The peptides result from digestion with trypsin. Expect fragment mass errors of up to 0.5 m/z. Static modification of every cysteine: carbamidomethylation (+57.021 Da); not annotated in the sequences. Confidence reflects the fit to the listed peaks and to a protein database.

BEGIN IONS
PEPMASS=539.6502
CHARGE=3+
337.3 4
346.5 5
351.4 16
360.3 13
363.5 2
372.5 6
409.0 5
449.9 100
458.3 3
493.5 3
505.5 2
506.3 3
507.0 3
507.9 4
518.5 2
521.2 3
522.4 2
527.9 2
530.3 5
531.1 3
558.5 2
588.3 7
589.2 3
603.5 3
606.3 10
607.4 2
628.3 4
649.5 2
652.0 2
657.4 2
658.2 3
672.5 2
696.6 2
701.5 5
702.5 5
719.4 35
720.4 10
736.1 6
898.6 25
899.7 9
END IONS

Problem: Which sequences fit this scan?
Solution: {"NHGPVTIPVVTELIK": 0.99}

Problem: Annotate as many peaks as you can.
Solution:
b7-H2O^2: 351.4
b7^2: 360.3
b8^2: 409.0
y8^2: 449.9
b9^2: 458.3
y9^2: 506.3
b10^2: 507.9
b11^2: 558.5
b6-H2O: 588.3
y5: 603.5
b6: 606.3
b6+i: 607.4
y6: 702.5
b7: 719.4
b7+i: 720.4
b14^2: 736.1
y8: 898.6
y8+i: 899.7